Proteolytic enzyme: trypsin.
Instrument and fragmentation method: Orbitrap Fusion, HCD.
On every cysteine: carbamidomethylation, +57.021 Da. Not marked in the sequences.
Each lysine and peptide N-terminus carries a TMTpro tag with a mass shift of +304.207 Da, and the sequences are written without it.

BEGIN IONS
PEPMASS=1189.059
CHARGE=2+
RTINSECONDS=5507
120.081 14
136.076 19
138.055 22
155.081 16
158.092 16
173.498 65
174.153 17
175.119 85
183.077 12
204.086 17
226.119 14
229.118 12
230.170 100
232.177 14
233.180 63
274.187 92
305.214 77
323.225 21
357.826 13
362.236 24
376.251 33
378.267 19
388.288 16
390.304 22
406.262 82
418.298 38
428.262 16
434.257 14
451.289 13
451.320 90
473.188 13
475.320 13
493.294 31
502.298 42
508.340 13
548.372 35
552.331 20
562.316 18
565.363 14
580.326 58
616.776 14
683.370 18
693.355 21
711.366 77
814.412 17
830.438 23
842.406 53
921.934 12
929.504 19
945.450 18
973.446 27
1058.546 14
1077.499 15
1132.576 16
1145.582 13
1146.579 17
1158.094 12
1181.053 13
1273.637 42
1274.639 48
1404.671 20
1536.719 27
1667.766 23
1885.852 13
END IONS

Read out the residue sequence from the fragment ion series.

The neutral mass of the precursor (m/z 1189.059, 2+) is 2376.103 Da.

In the y series, reading runs from the C-terminus and begins at water plus a proton (19.018):
y1 175.119: +156.101 = R
y2 274.187: +99.068 = V
y4 502.298: +228.111 = a gap, perhaps D + L/I, or E + V, or M + P
y? 830.438: +328.140 = a stretch that the mass alone does not identify
y? 929.504: +99.066 = V
y? 1058.546: +129.042 = E
y? 1145.582: +87.036 = S
y? 1273.637: +128.055 = a gap, perhaps Q, or A + G
y? 1404.671: +131.034 = M
Last y -> MH+ (whole peptide): 972.44 = a stretch that the mass alone does not identify

In the b series, reading runs from the N-terminus and begins at a proton (1.007):
b1 406.262: +405.255 = T with the terminal +304.21
b2 493.294: +87.032 = S
b3 580.326: +87.032 = S
b4 711.366: +131.040 = M
b5 842.406: +131.040 = M
b6 973.446: +131.040 = M

Sequence with mass gaps: TSSMMMM<128.055>SEV<328.140><228.111>VR.

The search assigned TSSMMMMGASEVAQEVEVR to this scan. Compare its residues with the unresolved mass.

- GA: calculated 128.059, observed 128.055
- AQE: calculated 328.138, observed 328.140
- VE: calculated 228.111, observed 228.111
Total: 2376.112 Da calculated, 2376.103 Da from the precursor.

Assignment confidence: very strong
Peak assignments:
| m/z | ion |
|---|---|
| 158.09 | y1-NH3 |
| 175.12 | y1 |
| 229.12 | internal EV |
| 274.19 | y2 |
| 305.21 | cleaved tag |
| 378.27 | a1 |
| 406.26 | b1 |
| 493.29 | b2 |
| 502.30 | y4 |
| 552.33 | a3 |
| 562.32 | b3-H2O |
| 580.33 | b3 |
| 683.37 | a4 |
| 693.36 | b4-H2O |
| 711.37 | b4 |
| 814.41 | a5 |
| 830.44 | y7 |
| 842.41 | b5 |
| 929.50 | y8 |
| 945.45 | a6 |
| 973.45 | b6 |
| 1058.55 | y9 |
| 1145.58 | y10 |
| 1146.58 | y10 13C |
| 1273.64 | y12 |
| 1274.64 | y12 13C |
| 1404.67 | y13 |